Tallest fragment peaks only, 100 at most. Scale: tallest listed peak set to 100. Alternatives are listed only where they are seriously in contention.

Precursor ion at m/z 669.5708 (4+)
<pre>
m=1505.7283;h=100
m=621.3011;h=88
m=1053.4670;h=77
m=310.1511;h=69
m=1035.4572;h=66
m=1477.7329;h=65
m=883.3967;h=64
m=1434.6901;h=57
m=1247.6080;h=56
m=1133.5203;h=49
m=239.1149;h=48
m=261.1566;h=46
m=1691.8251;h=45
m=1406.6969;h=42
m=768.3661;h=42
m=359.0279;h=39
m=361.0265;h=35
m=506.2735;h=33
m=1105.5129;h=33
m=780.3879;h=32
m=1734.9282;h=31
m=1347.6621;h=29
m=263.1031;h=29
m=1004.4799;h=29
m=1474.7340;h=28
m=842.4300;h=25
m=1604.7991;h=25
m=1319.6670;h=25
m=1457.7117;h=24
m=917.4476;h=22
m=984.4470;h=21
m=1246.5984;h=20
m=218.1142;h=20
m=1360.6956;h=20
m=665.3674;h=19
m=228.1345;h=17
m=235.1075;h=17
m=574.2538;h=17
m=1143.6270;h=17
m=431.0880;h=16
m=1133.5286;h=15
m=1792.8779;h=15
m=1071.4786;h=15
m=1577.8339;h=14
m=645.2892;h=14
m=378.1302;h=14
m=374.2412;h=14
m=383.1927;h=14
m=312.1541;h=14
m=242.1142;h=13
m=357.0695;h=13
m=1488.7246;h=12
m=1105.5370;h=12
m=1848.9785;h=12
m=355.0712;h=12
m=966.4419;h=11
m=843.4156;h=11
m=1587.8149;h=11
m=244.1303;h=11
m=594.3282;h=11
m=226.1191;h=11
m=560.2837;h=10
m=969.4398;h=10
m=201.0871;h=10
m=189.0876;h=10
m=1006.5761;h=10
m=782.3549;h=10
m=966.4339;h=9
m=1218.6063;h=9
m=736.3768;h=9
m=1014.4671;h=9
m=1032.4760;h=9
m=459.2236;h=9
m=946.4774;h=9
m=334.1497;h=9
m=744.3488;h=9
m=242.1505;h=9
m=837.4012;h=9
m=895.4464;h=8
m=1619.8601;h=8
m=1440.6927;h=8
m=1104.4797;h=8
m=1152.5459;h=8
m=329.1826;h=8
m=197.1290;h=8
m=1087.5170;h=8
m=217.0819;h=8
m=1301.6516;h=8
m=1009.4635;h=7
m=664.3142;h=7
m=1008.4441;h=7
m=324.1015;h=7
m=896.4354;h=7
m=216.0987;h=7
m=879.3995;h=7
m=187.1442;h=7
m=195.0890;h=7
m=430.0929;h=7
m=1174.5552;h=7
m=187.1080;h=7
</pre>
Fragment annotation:
- y2+ +NK, 261.1566
- y3+ +I, 374.2412
- y5+ +GY, 594.3282
- y6+ +A, 665.3674
- y7+ +D, 780.3879
- y8+ +H, 917.4476
- y8++, 459.2236
- y9+ +S, 1004.4799
- y10+ +T, 1105.5370
- y11+ +I, 1218.6063
- y12+ +T, 1319.6670
- y13+ +S(fo), 1434.6901
- y14+ +A, 1505.7283
- y15+ +V, 1604.7991
- y16+ +S, 1691.8251
- y17+ +T, 1792.8779
- b2+ +TH, 239.1149
- b3+ +A, 310.1511
- b5+ +PV, 506.2735
- b6+ +D, 621.3011
- b7+ +F, 768.3661
- b8+ +D, 883.3967
- b9+ +T, 984.4470
- b10+ +S, 1071.4786
- y2-NH3+, 244.1303
- y10-H2O+, 1087.5170
- y12-H2O+, 1301.6516
- y22-H2O++, 1174.5552
- b9-H2O+, 966.4339
- b10-H2O+, 1053.4670
- b11-H2O+, 1152.5459
- b20-H2O++, 1032.4760
- internal SV, 187.1080
- internal TS, 189.0876
- internal PV, 197.1290
- internal DT, 217.0819
- internal IN, 228.1345
- internal DF-CO, 235.1075
- internal DF, 263.1031
- internal PVD, 312.1541
- internal DFD, 378.1302
- internal APVD, 383.1927
- internal PVDFD, 574.2538
Peptide candidates:
1. THAPVDFDTSVAS(fo)TITSHDAGYINK, weak
2. THAPVDFDTSVAST(fo)ITSHDAGYINK, very weak
3. THAPVDFDTSVASTITS(fo)HDAGYINK, very weak
4. THAPVDFDTSVASTIT(fo)SHDAGYINK, very weak
Too few site-determining ions to place the modification firmly.
Precursor neutral mass: 2674.254 Da

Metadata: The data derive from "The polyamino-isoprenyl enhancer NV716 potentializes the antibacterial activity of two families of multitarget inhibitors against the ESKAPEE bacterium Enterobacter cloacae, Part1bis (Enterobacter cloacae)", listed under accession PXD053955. Species: Enterobacter cloacae. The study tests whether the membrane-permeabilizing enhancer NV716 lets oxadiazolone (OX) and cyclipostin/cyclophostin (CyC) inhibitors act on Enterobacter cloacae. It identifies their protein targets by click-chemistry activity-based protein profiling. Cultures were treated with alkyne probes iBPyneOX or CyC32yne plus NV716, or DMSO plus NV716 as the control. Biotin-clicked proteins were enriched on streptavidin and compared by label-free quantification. Experimental condition: strain: ATCC 23355; material: cell lysate; extract: streptavidin enrichment of click-labelled proteins. Proteolytic enzyme: trypsin. The peptides were measured on Q Exactive Plus. The peak lists were processed by MaxQuant, which moves fragments of known charge to their 1+ m/z.